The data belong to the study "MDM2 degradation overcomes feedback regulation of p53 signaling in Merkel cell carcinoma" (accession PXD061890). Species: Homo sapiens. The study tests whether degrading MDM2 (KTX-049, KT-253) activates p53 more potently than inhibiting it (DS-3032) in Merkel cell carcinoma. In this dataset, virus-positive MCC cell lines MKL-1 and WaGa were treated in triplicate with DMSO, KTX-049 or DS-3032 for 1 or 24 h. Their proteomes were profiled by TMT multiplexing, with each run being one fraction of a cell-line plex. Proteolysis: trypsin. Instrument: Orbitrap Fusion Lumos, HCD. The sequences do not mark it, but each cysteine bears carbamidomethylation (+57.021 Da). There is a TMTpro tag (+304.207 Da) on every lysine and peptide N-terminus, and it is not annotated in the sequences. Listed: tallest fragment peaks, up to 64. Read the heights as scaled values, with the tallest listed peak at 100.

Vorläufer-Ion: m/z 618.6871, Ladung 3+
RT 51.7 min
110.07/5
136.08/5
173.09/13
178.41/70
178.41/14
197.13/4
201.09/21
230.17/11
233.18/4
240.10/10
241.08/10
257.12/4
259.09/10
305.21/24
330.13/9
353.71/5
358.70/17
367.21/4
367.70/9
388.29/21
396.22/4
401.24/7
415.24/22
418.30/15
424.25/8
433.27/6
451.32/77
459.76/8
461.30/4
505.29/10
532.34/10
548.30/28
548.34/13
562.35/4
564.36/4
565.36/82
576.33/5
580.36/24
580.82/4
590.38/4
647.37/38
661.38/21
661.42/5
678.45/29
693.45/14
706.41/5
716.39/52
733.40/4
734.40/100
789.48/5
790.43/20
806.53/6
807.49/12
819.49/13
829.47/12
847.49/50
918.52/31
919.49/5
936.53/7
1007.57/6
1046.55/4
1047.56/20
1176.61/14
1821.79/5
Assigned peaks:
ion	m/z
y1 +K	451.32
y2 +N	565.36
y3 +L	678.45
y4 +E	807.49
y5 +E	936.53
y6 +A	1007.57
b1 +L	418.30
b2 +N	532.34
b3 +D	647.37
b4 +S	734.40
b5 +I	847.49
b6 +A	918.52
b7 +E	1047.56
b8 +E	1176.61
y2-NH3	548.34
y3-NH3	661.42
y4-H2O	789.48
y5-H2O²⁺	459.76
b4-H2O	716.39
b5-H2O	829.47
a4	706.41
a5	819.49
internal AE-CO	173.09
internal AE	201.09
internal EE-H2O	241.08
internal EE	259.09
internal AEE	330.13
cleaved tag	305.21
Peptide: LNDSIAEELNK
P(correct): 99%
Mods: only the fixed ones; Error: +0.2 ppm; Share of listed intensity explained: 64%; Protein: DNA-directed RNA polymerase III subunit RPC8 (POLR3H, Q9Y535); Protein positions: 22-32; Taxon: Homo sapiens; Measured neutral mass: 1853.039 Da; Stretches of unproven order: none
Probable second peptide in the scan: QDLEQQLLEK [z=3] - b2 548.30, y2 580.36, b3 661.38, y3 693.45, b4 790.43, y4 806.53, b6 1046.55